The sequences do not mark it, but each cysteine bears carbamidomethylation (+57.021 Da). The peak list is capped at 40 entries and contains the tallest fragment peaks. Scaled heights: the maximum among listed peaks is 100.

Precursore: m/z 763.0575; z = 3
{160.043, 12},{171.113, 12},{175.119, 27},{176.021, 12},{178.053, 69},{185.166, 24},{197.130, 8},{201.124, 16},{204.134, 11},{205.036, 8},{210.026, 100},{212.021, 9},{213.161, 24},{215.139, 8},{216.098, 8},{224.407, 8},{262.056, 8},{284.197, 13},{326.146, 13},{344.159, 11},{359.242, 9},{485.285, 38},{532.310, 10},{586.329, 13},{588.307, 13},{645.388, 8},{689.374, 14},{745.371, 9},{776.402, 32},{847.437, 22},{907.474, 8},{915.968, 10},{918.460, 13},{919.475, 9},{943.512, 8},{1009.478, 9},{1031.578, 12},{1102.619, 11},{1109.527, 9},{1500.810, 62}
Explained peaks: 175.12: y1; 359.24: y3; 588.31: y5; 1031.58: y9; 1102.62: y10; 1500.81: y14; 915.97: y17++; 216.10: b2; 344.16: b3; 326.15: b3-H2O
Ranking:
- NTQLSNEPETAATTIKNDAIR, probability 90%
Formula: C94H159N29O37
Error: +2.4 ppm
Intensity explained: 24%
Bond coverage: 9 of 20
Source protein: DUB-associated factor 1 (DUF1, Q99247)
Location: 54-74
Protein's organism: Saccharomyces cerevisiae
Stretches of unproven order: N1-T2, S5-E7, P8-A11, T13-K16, N17-D18, A19-I20

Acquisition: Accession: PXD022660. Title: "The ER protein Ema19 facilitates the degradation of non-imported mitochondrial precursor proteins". Organisms in this study: Chlamydomonas reinhardtii and Saccharomyces cerevisiae. The sample: material: cell lysate; medium: full medium with 2% glucose; extract: GFP-Trap co-immunoprecipitation, on-bead tryptic digest. Peptides were produced with trypsin as the protease. These spectra were measured on Q Exactive HF. Multiply charged fragments may be listed at their singly charged m/z, since the data were charge-deconvoluted.